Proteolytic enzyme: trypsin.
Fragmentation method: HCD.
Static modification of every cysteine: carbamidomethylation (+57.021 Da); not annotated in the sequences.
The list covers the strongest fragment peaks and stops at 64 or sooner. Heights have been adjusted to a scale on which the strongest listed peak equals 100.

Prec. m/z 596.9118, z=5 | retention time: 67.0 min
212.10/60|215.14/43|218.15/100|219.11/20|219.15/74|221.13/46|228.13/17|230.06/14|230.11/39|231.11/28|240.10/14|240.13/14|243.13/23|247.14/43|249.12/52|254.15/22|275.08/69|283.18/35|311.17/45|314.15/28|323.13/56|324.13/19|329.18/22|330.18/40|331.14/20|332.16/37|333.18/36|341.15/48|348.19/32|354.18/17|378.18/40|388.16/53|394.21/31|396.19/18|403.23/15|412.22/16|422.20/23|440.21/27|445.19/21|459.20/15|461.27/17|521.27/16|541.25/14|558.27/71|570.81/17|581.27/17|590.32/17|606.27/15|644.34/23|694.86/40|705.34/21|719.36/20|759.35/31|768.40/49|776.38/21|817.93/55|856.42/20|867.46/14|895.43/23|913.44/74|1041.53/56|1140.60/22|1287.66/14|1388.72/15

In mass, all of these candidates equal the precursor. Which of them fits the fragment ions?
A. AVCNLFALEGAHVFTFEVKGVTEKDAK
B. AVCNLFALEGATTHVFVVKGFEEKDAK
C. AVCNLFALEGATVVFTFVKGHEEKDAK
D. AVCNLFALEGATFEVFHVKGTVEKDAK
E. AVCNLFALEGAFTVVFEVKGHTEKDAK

The answer is C, AVCNLFALEGATVVFTFVKGHEEKDAK.

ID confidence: secure
Peak labels: 218.15 is y2 | 913.44 is y8 | 219.15 is internal VF-CO | 558.27 is b5 | 275.08 is internal CN | 212.10 is internal GAT-H2O | 1041.53 is y9 | 817.93 is y14 2+ | 388.16 is internal CNL | 249.12 is internal FT | 768.40 is y13 2+ | 221.13 is internal FT-CO | 215.14 is internal LE-CO | 247.14 is internal VF | 694.86 is y12 2+ | 330.18 is internal VFT-H2O | 378.18 is internal FTF-H2O | 230.11 is internal GAT | 333.18 is y3 | 348.19 is internal VFT | 759.35 is b7-NH3 | 231.11 is internal FT-H2O | 895.43 is y8-H2O | 243.13 is internal LE | 644.34 is y11 2+ | 329.18 is internal GATV | 1140.60 is y10 | 445.19 is b4 | 705.34 is b6 | 776.38 is b7 | 856.42 is y7 | 331.14 is b3 | 219.11 is internal FA | 719.36 is y6 | 324.13 is internal GHE | 396.19 is internal FTF | 461.27 is y4 | 570.81 is y10 2+ | 228.13 is internal NL | 590.32 is y5 | 521.27 is y9 2+ | 1388.72 is y12 | 1287.66 is y11 | 541.25 is b5-NH3 | 867.46 is y15 2+